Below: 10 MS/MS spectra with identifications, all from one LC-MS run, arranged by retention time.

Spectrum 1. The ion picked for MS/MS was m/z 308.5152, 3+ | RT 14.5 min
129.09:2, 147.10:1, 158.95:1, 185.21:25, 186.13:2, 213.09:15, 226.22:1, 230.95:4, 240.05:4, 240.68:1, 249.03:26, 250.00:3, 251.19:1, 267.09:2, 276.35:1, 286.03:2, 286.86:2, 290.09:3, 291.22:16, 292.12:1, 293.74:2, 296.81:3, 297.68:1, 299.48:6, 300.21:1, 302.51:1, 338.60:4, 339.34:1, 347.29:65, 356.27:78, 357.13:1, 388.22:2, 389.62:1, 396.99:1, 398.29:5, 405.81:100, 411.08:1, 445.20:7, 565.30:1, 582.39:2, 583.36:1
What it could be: {"LVEHGLQK": 0.99}
Molecular formula: C41H70N12O12; Precursor error: +0.2 ppm; Order not fixed by the main ion series: E3-H4, L6-K8
Assigned peaks: 388.22 y3 | 445.20 y4 | 356.27 y6²⁺ | 405.81 y7²⁺ | 213.09 b2 | 240.05 b4²⁺ | 129.09 y1-H2O | 347.29 y6-H2O²⁺ | 185.21 a2

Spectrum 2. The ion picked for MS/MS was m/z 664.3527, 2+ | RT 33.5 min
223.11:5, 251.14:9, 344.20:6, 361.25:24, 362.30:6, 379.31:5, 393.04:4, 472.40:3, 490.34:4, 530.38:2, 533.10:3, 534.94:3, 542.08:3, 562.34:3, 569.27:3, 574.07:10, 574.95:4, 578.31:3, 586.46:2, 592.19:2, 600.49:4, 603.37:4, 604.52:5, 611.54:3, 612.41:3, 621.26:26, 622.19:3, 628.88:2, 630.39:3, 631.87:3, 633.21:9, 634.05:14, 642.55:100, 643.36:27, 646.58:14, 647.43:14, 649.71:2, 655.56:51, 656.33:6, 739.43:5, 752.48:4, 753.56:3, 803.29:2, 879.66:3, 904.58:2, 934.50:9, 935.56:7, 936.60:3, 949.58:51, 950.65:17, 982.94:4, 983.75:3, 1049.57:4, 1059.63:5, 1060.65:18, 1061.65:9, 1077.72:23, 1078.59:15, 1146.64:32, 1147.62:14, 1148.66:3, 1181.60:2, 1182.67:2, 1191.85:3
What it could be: {"HLQPIYTEAQK": 0.99}
Molecular formula: C60H94N16O18; Precursor error: -1.8 ppm; Order not fixed by the main ion series: H1-L2, P4-I5, T7-Q10
Assigned peaks: 739.43 y6 | 949.58 y8 | 1077.72 y9 | 251.14 b2 | 379.31 b3 | 752.48 b6 | 1181.60 b10 | 1059.63 y9-H2O | 1060.65 y9-NH3 | 361.25 b3-H2O | 223.11 a2 | 655.56 parent-H2O²⁺ | 950.65 y8 M+1 | 1061.65 y9-NH3 M+1 | 1078.59 y9 M+1

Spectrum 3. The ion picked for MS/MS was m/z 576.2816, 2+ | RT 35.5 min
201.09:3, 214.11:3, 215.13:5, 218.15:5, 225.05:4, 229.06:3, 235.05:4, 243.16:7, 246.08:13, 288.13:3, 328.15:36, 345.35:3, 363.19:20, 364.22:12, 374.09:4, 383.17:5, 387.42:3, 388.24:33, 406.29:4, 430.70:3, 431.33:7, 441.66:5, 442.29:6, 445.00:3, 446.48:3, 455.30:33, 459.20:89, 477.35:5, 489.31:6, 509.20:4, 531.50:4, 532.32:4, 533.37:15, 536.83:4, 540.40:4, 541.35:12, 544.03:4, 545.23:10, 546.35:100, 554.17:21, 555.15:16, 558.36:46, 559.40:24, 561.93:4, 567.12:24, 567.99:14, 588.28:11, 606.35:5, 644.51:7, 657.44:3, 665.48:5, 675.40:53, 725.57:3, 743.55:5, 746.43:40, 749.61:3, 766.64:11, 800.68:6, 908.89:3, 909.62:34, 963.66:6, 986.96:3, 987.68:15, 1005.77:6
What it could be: {"EIYAEGDQVK": 0.99}
Molecular formula: C50H78N12O19; Precursor error: -1.7 ppm; Order not fixed by the main ion series: E1-I2, D7-Q8, V9-K10
Assigned peaks: 246.08 y2 | 489.31 y4 | 546.35 y5 | 675.40 y6 | 746.43 y7 | 909.62 y8 | 455.30 y8²⁺ | 243.16 b2 | 406.29 b3 | 477.35 b4 | 606.35 b5 | 657.44 y6-H2O | 388.24 b3-H2O | 459.20 b4-H2O | 588.28 b5-H2O | 215.13 a2 | 567.12 parent-H2O²⁺

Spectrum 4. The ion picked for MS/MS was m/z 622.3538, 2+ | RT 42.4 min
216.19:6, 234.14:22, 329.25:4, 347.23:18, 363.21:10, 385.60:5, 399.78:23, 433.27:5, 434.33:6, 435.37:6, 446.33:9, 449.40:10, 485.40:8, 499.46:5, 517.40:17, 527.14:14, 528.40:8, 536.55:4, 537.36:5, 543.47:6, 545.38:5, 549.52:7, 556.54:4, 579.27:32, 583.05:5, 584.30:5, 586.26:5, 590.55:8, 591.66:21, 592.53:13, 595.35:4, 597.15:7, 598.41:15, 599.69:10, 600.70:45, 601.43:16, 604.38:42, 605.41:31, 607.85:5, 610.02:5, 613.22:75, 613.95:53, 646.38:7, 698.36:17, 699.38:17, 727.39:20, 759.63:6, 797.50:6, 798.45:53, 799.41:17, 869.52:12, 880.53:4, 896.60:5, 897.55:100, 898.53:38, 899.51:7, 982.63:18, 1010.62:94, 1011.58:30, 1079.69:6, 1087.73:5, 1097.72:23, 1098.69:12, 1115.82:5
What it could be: {"RQAELEAVISK": 0.99}
Molecular formula: C53H94N16O18; Precursor error: -0.1 ppm; Order not fixed by the main ion series: Q2-E4
Assigned peaks: 234.14 y2 | 347.23 y3 | 446.33 y4 | 517.40 y5 | 646.38 y6 | 759.63 y7 | 1087.73 y10 | 485.40 b4 | 598.41 b5 | 727.39 b6 | 798.45 b7 | 399.78 b7²⁺ | 897.55 b8 | 449.40 b8²⁺ | 1010.62 b9 | 1097.72 b10 | 216.19 y2-H2O | 329.25 y3-H2O | 499.46 y5-H2O | 880.53 b8-NH3 | 1079.69 b10-H2O | 869.52 a8 | 982.63 a9 | 613.22 parent-H2O²⁺ | 799.41 b7 M+1 | 898.53 b8 M+1 | 1011.58 b9 M+1 | 1098.69 b10 M+1

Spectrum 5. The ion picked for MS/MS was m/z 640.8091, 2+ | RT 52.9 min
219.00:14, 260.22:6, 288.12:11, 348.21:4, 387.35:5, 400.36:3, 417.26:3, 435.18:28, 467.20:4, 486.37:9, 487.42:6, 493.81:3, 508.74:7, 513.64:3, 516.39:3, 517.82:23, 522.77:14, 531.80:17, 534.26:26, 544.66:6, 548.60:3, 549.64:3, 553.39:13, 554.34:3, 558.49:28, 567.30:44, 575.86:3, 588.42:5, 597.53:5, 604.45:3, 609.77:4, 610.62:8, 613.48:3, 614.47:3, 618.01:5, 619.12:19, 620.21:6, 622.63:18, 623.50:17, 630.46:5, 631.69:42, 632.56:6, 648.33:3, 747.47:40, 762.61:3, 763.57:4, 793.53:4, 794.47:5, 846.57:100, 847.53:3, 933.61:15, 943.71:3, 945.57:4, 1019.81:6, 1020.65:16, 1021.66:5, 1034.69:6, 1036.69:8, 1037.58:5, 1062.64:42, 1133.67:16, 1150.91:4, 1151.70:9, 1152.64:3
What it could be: {"NERFTVVSEAE": 0.99}
Molecular formula: C54H85N15O21; Precursor error: -0.6 ppm; Order not fixed by the main ion series: N1-R3, F4-T5
Assigned peaks: 219.00 y2 | 348.21 y3 | 435.18 y4 | 534.26 y5 | 400.36 b3 | 648.33 b5 | 747.47 b6 | 846.57 b7 | 933.61 b8 | 1062.64 b9 | 531.80 b9²⁺ | 1133.67 b10 | 567.30 b10²⁺ | 417.26 y4-H2O | 516.39 y5-H2O | 1020.65 y9-NH3 | 630.46 b5-H2O | 558.49 b10-H2O²⁺ | 631.69 parent-H2O²⁺ | 847.53 b7 M+1 | 1021.66 y9-NH3 M+1

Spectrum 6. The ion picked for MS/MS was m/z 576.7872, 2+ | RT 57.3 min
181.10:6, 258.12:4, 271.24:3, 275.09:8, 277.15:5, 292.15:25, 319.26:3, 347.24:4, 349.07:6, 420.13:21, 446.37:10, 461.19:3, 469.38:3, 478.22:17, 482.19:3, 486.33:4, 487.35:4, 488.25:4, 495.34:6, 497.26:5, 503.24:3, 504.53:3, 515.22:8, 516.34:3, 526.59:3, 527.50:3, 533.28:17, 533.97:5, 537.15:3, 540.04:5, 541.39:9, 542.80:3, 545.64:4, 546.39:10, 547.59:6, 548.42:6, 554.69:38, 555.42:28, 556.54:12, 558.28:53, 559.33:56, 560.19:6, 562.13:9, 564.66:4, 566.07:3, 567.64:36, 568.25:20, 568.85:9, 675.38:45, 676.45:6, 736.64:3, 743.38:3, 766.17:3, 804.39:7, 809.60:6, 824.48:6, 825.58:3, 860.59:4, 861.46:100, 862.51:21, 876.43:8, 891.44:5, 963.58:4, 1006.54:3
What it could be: {"YQGEPNLGFK": 0.98}
Molecular formula: C53H77N13O16; Precursor error: -1.1 ppm; Order not fixed by the main ion series: Y1-Q2, P5-F9
Assigned peaks: 675.38 y6 | 804.39 y7 | 861.46 y8 | 292.15 b2 | 349.07 b3 | 478.22 b4 | 1006.54 b9 | 277.15 y2-NH3 | 446.37 y4-H2O | 275.09 b2-NH3 | 461.19 b4-NH3 | 558.28 b5-NH3 | 567.64 parent-H2O²⁺ | 676.45 y6 M+1 | 862.51 y8 M+1

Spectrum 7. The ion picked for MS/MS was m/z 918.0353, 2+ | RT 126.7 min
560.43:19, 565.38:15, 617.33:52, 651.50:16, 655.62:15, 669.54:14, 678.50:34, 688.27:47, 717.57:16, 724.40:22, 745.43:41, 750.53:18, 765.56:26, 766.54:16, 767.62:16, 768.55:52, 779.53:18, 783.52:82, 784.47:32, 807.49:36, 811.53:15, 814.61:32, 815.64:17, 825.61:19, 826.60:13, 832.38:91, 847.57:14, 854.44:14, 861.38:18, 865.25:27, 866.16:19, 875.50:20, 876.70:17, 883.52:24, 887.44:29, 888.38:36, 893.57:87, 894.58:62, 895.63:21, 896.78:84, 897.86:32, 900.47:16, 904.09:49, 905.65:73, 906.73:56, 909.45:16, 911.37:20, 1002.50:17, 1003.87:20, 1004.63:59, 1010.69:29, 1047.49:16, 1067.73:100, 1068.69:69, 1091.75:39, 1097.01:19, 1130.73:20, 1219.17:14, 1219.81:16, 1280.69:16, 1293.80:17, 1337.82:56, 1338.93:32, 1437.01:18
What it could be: {"TALLVGGGVGVPPLQELSK": 0.99}
Molecular formula: C83H143N21O25; Precursor error: -0.2 ppm; Order not fixed by the main ion series: T1-A2, L14-K19
Assigned peaks: 717.57 y6 | 814.61 y7 | 911.37 y8 | 1010.69 y9 | 1067.73 y10 | 1280.69 y13 | 1337.82 y14 | 1437.01 y15 | 832.38 y17²⁺ | 669.54 b8 | 768.55 b9 | 825.61 b10 | 651.50 b8-H2O | 750.53 b9-H2O | 909.45 parent-H2O²⁺ | 815.64 y7 M+1 | 826.60 b10 M+1 | 1068.69 y10 M+1 | 1338.93 y14 M+1

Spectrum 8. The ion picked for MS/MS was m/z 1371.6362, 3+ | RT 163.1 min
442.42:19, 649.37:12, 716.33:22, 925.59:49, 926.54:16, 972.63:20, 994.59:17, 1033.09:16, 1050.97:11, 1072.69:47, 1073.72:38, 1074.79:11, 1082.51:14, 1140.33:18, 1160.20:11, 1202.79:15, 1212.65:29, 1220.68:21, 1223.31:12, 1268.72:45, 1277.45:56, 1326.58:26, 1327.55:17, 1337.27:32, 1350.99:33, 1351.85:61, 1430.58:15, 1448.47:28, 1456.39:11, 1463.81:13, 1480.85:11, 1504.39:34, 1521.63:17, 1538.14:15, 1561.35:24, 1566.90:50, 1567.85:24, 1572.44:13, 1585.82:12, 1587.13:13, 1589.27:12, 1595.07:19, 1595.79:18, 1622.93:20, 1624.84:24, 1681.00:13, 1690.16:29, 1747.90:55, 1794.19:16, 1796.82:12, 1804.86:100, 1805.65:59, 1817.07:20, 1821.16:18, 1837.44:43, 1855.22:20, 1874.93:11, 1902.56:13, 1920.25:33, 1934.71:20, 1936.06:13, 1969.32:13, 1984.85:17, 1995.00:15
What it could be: {"C(+57.02)DMVDDEELLELVEMEVRDLLSEYDFPGDDVPVVK": 0.90}
Molecular formula: C178H278N40O65S3; Precursor error: +0.7 ppm; Order not fixed by the main ion series: C1-V4, D5-E7, E11-L12, V13-E16, V17-L21, S22-E23, P27-V31, P32-V33, V34-K35
Assigned peaks: 442.42 y4 | 925.59 y9 | 1072.69 y10 | 1350.99 y12 | 1566.90 y14 | 1082.51 y19²⁺ | 1326.58 y23²⁺ | 1624.84 y28²⁺ | 1804.86 y31²⁺ | 994.59 b8 | 1220.68 b10 | 1463.81 b24²⁺ | 1521.63 b25²⁺ | 1595.07 b26²⁺ | 1934.71 b33²⁺ | 1585.82 b26-H2O²⁺ | 926.54 y9 M+1 | 1073.72 y10 M+1 | 1567.85 y14 M+1

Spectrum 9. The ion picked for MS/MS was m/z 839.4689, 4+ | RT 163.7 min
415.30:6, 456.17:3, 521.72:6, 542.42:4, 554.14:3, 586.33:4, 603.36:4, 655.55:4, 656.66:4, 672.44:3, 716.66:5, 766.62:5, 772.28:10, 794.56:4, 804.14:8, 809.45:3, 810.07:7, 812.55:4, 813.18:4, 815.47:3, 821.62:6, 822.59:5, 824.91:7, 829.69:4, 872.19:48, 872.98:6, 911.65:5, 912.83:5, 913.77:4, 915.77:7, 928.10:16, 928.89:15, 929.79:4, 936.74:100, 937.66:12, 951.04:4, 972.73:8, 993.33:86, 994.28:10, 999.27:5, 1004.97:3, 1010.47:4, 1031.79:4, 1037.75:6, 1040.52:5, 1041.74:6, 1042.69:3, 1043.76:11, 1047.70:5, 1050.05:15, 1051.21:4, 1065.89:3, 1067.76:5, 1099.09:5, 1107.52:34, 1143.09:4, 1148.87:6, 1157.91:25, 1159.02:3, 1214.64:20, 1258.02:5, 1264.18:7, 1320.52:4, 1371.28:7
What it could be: {"NLDLFLLVITDILENDSLALAIGNEAAKVEK": 0.90}
Molecular formula: C151H252N36O49; Precursor error: +3.9 ppm; Order not fixed by the main ion series: N1-F5, N15-K31
Assigned peaks: 872.19 y17²⁺ | 936.74 y18²⁺ | 993.33 y19²⁺ | 1050.05 y20²⁺ | 1107.52 y21²⁺ | 1157.91 y22²⁺ | 772.28 y22³⁺ | 1214.64 y23²⁺ | 1320.52 y25²⁺ | 603.36 b5 | 716.66 b6 | 829.69 b7 | 1258.02 b11 | 911.65 b8-NH3

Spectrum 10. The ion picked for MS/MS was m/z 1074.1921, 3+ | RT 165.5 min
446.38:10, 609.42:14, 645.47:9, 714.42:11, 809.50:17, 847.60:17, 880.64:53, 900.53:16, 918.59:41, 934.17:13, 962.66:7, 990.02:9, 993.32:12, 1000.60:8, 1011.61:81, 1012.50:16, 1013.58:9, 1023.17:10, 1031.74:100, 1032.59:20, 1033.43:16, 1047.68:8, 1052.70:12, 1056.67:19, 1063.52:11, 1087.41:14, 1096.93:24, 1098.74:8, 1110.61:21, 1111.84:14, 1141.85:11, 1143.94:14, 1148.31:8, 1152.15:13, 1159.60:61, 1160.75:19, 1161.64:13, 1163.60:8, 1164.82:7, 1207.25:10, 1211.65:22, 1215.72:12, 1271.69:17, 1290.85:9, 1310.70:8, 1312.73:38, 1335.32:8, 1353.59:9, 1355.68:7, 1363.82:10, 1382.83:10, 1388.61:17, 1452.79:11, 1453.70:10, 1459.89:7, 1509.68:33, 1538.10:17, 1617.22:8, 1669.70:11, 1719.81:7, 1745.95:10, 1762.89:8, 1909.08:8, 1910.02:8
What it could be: {"SGIELSMEAIQPFMNLFTTVMAEAYELGK": 0.90}
Molecular formula: C144H226N32O45S3; Precursor error: +0.1 ppm; Order not fixed by the main ion series: S1-E8, I10-Q11, P12-L16, E23-A24
Assigned peaks: 446.38 y4 | 609.42 y5 | 809.50 y7 | 880.64 y8 | 1011.61 y9 | 1110.61 y10 | 1211.65 y11 | 1312.73 y12 | 1459.89 y13 | 1031.74 y18²⁺ | 1152.15 y20²⁺ | 847.60 b8 | 918.59 b9 | 1159.60 b11 | 1909.08 b17 | 1388.61 b25²⁺ | 1452.79 b26²⁺ | 1509.68 b27²⁺ | 1538.10 b28²⁺ | 900.53 b9-H2O or y16-H2O²⁺ | 1012.50 y9 M+1 | 1160.75 b11 M+1 | 1910.02 b17 M+1

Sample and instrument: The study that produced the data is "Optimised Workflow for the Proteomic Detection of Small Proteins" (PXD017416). The sample is from Bacillus subtilis subsp. subtilis str. 168. Conditions of this sample: strain: 168 trp+; material: cells; extract: Lys-C digest; method: LTQ Orbitrap Elite, CID. The spectra were recorded with CID fragmentation. MS2 resolution: low (0.5 m/z tolerance).